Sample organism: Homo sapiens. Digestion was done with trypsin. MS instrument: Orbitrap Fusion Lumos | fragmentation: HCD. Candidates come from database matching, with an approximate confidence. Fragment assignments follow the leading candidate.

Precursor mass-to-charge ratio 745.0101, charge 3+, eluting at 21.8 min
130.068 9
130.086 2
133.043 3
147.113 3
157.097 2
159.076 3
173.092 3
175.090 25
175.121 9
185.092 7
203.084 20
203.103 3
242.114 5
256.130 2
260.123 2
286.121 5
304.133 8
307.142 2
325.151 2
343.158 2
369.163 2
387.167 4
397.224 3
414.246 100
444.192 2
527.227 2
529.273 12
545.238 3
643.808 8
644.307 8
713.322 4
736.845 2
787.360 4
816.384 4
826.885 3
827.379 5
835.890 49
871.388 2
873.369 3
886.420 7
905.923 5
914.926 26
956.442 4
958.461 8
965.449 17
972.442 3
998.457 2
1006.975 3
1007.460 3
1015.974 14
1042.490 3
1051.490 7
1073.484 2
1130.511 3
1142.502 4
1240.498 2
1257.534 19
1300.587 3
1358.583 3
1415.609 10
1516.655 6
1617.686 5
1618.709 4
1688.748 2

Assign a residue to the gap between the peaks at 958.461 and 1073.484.
The match is aspartate (D): gap 115.023, residue mass 115.027.

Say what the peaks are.
y1 175.121
y4 414.246
y5 529.273
y8 816.384
y10 958.461
y11 1073.484
y12 1130.511
y13^2 643.808
y15^2 736.845
y16^2 787.360
y17^2 835.890
y18^2 886.420
y19^2 914.926
y20^2 965.449
y21^2 1015.974
y22^2 1051.490
b2 203.084
b3 304.133
y4-NH3 397.224
y17-H2O^2 826.885
y17-NH3^2 827.379
y19-H2O^2 905.923
y20-H2O^2 956.442
y21-H2O^2 1006.975
y21-NH3^2 1007.460
y22-H2O^2 1042.490
b3-H2O 286.121
b4-H2O 387.167
b5-H2O 444.192
b6-H2O 545.238
a2 175.090
int TG 159.076
int AT 173.092
int TT-H2O 185.092
int TT 203.103
int TTG-H2O 242.114
int GTP 256.130
int TTG 260.123
y13^2+i 644.307

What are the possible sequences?
#1 MATTGTPTADRGDAAATDDPAAR	firm

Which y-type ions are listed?
y1, y4, y5, y8, y10, y11, y12, y13, y15, y16, y17, y18, y19, y20, y21 and y22.

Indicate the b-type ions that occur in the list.
b2 and b3.

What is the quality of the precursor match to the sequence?
With a calculated m/z of 745.0098, the error comes to +0.4 ppm.